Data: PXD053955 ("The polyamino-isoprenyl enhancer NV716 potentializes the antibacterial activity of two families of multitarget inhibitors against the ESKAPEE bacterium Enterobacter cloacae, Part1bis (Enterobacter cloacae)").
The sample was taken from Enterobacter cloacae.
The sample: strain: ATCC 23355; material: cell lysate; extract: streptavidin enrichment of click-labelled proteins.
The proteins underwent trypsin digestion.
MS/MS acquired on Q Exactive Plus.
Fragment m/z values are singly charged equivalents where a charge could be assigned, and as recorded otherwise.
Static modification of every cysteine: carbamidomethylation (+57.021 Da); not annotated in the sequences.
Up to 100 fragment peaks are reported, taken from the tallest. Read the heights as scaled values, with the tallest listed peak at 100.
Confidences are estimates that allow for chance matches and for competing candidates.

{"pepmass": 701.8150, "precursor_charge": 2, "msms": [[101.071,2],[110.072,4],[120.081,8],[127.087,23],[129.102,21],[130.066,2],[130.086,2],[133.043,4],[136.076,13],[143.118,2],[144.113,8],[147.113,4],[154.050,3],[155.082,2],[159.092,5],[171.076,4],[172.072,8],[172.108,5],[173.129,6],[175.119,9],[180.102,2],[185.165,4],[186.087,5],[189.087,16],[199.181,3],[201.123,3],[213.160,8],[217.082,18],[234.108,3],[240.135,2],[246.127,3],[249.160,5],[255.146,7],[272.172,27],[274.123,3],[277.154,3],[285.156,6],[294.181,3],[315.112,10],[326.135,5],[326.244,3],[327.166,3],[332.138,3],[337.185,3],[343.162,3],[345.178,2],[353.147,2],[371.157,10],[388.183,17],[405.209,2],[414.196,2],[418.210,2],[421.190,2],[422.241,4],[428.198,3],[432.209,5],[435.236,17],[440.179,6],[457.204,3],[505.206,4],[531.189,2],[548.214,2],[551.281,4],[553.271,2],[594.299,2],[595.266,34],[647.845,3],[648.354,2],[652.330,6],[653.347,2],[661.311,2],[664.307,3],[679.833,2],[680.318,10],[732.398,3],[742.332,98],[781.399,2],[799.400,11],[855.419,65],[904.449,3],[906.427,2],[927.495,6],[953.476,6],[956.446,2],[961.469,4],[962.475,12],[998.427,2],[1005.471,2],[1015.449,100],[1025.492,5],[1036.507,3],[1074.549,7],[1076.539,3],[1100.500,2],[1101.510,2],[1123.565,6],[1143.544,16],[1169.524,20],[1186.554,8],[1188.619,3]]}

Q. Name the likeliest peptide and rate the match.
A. SEK(carb)CIFCYPR
ID confidence: 0.90
Alternative assignments: none

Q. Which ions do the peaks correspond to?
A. 120.081 = imm(F) | 133.043 = imm(C(cam)) | 136.076 = imm(Y) | 175.119 = y1 | 189.087 = a2 | 217.082 = b2 | 246.127 = int. CI-CO | 255.146 = y2-NH3 | 272.172 = y2 | 274.123 = int. CI | 332.138 = int. K(carb)C | 371.157 = b3-NH3 | 388.183 = b3 | 418.210 = y3-NH3 | 421.190 = int. CIF | 435.236 = y3 | 531.189 = b4-NH3 | 548.214 = b4 | 595.266 = y4 | 742.332 = y5 | 855.419 = y6 | 998.427 = y7-NH3 | 1015.449 = y7 | 1169.524 = y8-NH3 | 1186.554 = y8

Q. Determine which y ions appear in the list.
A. y1, y2, y3, y4, y5, y6, y7 and y8.